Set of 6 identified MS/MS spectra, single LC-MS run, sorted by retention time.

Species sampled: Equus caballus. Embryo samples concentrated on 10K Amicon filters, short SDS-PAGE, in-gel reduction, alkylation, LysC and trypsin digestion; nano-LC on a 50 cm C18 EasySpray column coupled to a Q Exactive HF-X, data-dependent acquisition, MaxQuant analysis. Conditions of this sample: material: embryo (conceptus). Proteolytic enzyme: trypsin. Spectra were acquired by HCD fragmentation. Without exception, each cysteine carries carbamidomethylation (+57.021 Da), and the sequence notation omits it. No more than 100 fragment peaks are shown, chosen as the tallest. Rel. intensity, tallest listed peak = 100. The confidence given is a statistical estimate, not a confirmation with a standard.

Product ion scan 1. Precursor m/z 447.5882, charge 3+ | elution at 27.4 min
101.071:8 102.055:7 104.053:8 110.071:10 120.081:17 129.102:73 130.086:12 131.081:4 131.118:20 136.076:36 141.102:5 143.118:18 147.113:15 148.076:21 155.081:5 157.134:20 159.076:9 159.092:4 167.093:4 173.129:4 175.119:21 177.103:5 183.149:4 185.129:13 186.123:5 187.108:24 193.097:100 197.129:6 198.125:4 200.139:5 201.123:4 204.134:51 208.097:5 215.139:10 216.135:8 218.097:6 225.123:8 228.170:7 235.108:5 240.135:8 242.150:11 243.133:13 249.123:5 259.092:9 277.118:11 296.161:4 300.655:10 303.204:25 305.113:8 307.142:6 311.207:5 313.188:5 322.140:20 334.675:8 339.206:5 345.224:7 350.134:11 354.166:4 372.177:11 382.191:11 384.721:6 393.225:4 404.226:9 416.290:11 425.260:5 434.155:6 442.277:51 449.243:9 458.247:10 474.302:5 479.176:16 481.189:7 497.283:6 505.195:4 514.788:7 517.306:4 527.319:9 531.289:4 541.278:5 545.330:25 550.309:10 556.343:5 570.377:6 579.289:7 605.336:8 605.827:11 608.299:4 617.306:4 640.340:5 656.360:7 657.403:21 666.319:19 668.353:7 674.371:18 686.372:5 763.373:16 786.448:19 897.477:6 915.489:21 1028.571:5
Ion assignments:
175.119 y1+
345.224 y3+
442.277 y4+
570.377 y5+
657.403 y6+
786.448 y7+
915.489 y8+
458.247 y8++
1028.571 y9+
514.788 y9++
550.309 y10++
242.150 b2+
313.188 b3+
384.721 y7-H2O++
897.477 y8-H2O+
449.243 y8-H2O++
605.336 y11-H2O++
605.827 y11-NH3++
225.123 b2-NH3+
296.161 b3-NH3+
354.166 internal LEE-H2O
372.177 internal LEE
101.071 imm. Q
102.055 imm. E
Top candidate: LQALEESKPGLR
Confidence in the match: 0.99
Other candidates: none found
Mass error: -2.4 ppm
Residues whose order the peaks leave open: L1-Q2, G10-L11

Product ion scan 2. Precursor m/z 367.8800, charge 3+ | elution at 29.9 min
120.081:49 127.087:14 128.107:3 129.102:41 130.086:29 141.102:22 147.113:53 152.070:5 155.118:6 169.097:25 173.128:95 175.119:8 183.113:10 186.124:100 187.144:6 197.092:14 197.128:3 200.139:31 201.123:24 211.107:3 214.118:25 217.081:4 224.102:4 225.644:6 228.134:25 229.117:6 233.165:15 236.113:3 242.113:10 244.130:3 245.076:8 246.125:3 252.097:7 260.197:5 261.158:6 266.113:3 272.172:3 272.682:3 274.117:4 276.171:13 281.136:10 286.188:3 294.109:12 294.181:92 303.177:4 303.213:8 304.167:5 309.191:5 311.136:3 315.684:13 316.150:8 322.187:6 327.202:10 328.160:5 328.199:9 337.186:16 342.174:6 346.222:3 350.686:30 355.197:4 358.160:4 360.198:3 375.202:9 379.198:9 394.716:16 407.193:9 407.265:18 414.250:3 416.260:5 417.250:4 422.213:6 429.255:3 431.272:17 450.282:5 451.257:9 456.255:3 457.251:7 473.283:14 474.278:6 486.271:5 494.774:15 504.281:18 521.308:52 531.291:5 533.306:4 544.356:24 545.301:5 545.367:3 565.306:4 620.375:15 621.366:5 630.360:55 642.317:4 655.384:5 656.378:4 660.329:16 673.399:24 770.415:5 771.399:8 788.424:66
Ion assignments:
147.113 y1+
303.213 y2+
431.272 y3+
544.356 y4+
272.682 y4++
673.399 y5+
788.424 y6+
394.716 y6++
451.257 y7++
494.774 y8++
201.123 b2+
129.102 y1-H2O+
130.086 y1-NH3+
286.188 y2-NH3+
414.250 y3-NH3+
655.384 y5-H2O+
656.378 y5-NH3+
328.199 y5-H2O++
770.415 y6-H2O+
771.399 y6-NH3+
183.113 b2-H2O+
173.128 a2+
316.150 internal SLD
358.160 internal LDE
Top candidate: LSLDELQRK
Confidence in the match: 0.99
Other candidates: none found
Mass error: -0.7 ppm
Residues whose order the peaks leave open: none

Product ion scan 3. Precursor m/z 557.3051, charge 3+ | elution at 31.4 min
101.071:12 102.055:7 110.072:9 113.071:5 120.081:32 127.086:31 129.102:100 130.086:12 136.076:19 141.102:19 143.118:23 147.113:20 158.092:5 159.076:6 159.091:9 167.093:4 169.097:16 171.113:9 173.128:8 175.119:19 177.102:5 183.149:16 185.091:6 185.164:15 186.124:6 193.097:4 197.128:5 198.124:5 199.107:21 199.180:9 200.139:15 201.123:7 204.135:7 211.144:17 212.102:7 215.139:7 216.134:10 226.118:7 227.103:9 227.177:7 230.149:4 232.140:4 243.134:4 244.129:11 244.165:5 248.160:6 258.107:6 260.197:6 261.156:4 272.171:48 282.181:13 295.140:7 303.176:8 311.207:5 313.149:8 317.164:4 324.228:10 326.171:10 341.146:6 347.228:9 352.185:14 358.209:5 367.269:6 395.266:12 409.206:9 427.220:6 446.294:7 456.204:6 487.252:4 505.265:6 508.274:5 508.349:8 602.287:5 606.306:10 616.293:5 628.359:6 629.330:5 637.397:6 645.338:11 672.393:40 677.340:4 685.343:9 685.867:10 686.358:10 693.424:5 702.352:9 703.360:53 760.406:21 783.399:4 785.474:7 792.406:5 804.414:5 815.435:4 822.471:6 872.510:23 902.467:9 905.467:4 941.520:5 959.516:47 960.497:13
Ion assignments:
147.113 y1+
248.160 y2+
505.265 y4+
606.306 y5+
703.360 y6+
352.185 y6++
804.414 y7+
905.467 y8+
169.097 b2+
282.181 b3+
395.266 b4+
508.349 b5+
637.397 b6+
129.102 y1-H2O+
130.086 y1-NH3+
230.149 y2-H2O+
358.209 y3-H2O+
487.252 y4-H2O+
244.129 y4-H2O++
295.140 y5-NH3++
685.343 y6-H2O+
629.330 y11-H2O++
685.867 y12-H2O++
686.358 y12-NH3++
141.102 a2+
367.269 a4+
324.228 internal PII
101.071 imm. Q
102.055 imm. E
Top candidate: APIIIEQTTPTEQTK
Confidence in the match: 0.99
Other candidates: none found
Mass error: +0.0 ppm
Residues whose order the peaks leave open: A1-P2, E12-Q13

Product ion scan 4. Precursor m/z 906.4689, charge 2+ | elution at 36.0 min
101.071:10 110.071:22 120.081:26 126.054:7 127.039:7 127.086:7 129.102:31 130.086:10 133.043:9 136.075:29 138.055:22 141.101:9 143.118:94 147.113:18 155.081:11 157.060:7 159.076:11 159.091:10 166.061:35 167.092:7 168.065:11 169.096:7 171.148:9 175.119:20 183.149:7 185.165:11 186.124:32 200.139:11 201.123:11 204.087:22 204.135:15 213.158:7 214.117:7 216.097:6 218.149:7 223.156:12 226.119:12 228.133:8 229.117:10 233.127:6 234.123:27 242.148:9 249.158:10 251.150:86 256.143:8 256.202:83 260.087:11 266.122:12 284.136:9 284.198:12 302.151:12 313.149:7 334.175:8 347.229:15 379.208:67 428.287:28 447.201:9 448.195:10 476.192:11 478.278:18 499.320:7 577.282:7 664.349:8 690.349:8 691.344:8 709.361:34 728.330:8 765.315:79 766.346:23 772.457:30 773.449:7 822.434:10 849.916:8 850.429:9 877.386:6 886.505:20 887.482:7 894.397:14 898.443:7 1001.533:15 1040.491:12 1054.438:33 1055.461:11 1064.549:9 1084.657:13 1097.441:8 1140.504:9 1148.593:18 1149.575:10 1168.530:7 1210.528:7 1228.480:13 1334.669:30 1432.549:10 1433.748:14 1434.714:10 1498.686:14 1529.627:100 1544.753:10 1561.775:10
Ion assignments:
147.113 y1+
347.229 y3+
772.457 y7+
886.505 y8+
1001.533 y9+
1148.593 y10+
1334.669 y11+
1433.748 y12+
251.150 b2+
379.208 b3+
478.278 b4+
664.349 b5+
1040.491 b8+
129.102 y1-H2O+
130.086 y1-NH3+
1544.753 y13-NH3+
223.156 a2+
313.149 internal PQS
101.071 imm. Q
110.071 imm. H
120.081 imm. F
159.091 imm. W
Top candidate: IHQVWFDNPQSISLK
Confidence in the match: 0.90
Other candidates: none found
Mass error: -7.4 ppm
Residues whose order the peaks leave open: I1-H2, P9-I12, S13-L14

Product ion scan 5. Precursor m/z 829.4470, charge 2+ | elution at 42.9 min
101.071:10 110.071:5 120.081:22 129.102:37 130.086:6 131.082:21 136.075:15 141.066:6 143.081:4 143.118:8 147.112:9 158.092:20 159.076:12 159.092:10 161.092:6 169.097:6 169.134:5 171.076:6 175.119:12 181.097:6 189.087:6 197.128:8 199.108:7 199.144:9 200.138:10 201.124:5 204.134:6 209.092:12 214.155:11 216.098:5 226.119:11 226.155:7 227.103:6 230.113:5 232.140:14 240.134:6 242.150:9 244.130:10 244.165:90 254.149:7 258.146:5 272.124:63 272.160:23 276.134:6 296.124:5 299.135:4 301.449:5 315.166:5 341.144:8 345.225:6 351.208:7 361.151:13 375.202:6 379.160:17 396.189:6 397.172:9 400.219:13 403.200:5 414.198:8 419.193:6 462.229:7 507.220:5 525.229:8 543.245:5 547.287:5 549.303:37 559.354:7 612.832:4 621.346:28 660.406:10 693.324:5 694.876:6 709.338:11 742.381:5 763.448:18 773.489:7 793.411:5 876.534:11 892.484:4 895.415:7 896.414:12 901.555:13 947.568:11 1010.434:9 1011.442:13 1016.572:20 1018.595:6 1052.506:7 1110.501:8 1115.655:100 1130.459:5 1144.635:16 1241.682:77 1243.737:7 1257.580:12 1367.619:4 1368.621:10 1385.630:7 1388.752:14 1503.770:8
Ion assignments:
175.119 y1+
763.448 y7+
876.534 y8+
947.568 y9+
1018.595 y10+
1115.655 y11+
1243.737 y12+
227.103 b2+
543.245 b5+
158.092 y1-NH3+
209.092 b2-H2O+
296.124 b3-H2O+
397.172 b4-H2O+
525.229 b5-H2O+
693.324 b7-H2O+
199.108 a2+
240.134 internal PAA
242.150 internal LGA
254.149 internal AIS-H2O
272.160 internal AIS
414.198 internal PSTQ
101.071 imm. Q
120.081 imm. F
Top candidate: EPSTQPAAISFLGALR
Confidence in the match: 0.99
Other candidates: none found
Mass error: -2.5 ppm
Residues whose order the peaks leave open: E1-P2, S3-T4, S10-L15

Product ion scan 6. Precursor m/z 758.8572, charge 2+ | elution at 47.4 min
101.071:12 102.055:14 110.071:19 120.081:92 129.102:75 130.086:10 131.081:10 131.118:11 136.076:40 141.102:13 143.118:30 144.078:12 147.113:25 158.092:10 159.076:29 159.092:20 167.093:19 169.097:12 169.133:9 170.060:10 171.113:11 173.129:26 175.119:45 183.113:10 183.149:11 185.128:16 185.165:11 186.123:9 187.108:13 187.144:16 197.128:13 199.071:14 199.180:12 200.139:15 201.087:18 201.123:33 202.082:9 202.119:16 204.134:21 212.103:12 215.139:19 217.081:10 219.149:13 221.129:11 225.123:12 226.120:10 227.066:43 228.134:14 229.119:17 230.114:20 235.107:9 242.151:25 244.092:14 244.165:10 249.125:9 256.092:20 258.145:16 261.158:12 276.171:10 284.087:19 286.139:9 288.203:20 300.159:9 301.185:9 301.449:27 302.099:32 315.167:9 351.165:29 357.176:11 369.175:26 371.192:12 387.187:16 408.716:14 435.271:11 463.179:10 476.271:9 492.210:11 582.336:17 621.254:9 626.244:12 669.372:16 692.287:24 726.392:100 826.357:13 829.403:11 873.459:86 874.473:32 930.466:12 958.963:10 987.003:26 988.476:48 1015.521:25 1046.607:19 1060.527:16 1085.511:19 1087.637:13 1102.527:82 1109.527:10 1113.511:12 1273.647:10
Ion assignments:
175.119 y1+
288.203 y2+
435.271 y3+
582.336 y4+
669.372 y5+
726.392 y6+
873.459 y7+
988.476 y8+
1102.527 y9+
302.099 b3+
158.092 y1-NH3+
1085.511 y9-NH3+
227.066 b2-H2O+
284.087 b3-H2O+
626.244 b6-H2O+
102.055 a1+
217.081 a2+
286.139 internal DGL
120.081 imm. F
Top candidate: EDGLNDFGSFFLR
Confidence in the match: 0.99
Other candidates: none found
Mass error: +0.3 ppm
Residues whose order the peaks leave open: E1-G3